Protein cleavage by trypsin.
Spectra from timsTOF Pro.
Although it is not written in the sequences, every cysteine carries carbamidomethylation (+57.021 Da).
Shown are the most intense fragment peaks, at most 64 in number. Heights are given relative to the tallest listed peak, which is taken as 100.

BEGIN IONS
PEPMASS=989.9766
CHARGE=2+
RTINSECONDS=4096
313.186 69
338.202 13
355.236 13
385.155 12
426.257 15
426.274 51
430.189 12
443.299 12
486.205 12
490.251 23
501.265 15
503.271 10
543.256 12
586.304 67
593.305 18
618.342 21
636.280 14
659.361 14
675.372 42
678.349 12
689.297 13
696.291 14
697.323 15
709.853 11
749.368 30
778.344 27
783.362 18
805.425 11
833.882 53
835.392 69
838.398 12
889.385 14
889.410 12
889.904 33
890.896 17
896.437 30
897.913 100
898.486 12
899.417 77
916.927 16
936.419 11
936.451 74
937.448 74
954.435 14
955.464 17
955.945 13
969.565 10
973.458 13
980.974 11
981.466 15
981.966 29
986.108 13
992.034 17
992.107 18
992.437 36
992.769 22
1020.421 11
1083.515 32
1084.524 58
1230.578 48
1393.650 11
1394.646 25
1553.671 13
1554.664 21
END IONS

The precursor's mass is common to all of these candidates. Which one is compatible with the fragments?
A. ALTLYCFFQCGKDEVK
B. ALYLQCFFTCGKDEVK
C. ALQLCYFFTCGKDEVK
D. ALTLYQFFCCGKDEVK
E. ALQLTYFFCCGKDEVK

C, namely ALQLCYFFTCGKDEVK. How many b and y ions does each candidate match? 6 for A, 11 for B, 18 for C, 6 for D and 10 for E.

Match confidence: 99%
Identified fragments: {"313.186": "b3", "355.236": "int(LQL)", "426.274": "b4", "490.251": "y4", "586.304": "b5", "618.342": "y5", "675.372": "y6", "697.323": "y11^2", "749.368": "b6", "833.882": "y13^2", "835.392": "y7", "889.410": "y14-17^2", "896.437": "b7", "897.913": "y14^2", "916.927": "b15^2", "936.451": "y8", "937.448": "y8 13C", "980.974": "precursor-18^2", "981.466": "precursor-17^2", "981.966": "precursor-17^2 13C", "1083.515": "y9", "1230.578": "y10", "1393.650": "y11", "1553.671": "y12", "1554.664": "y12 13C"}